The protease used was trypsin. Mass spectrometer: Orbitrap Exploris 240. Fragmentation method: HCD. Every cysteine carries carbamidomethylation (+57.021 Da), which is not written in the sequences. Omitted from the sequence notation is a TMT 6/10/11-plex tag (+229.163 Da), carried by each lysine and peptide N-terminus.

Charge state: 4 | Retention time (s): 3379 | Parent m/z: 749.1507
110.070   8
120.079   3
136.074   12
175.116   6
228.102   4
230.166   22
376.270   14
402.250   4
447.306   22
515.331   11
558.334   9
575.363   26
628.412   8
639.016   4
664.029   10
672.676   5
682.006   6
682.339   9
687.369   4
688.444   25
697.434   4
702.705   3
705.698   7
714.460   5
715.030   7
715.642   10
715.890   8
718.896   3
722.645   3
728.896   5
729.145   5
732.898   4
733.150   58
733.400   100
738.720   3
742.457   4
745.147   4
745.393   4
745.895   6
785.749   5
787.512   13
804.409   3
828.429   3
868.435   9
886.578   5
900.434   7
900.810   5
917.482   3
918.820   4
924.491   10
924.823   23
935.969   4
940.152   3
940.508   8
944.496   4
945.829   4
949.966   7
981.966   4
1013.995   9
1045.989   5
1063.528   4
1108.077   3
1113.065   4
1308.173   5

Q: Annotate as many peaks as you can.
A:
136.074 → immonium Y
230.166 → cleaved tag
376.270 → y(1)
402.250 → b(2)
447.306 → y(2)
515.331 → b(3)
558.334 → y(3)-NH3
575.363 → y(3)
628.412 → b(4)
664.029 → y(14)+++
688.444 → y(4)
714.460 → a(5)
733.150 → precursor-CH4SO++++
733.400 → precursor-CH4SO++++ 13C
742.457 → b(5)
787.512 → y(5)
886.578 → y(6)
900.434 → b(13)-NH3++
917.482 → y(13)++
981.966 → b(14)-NH3++
1045.989 → b(15)-NH3++

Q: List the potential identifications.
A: TALLNM(+15.99)DRENREQYQVVIQAK (confident)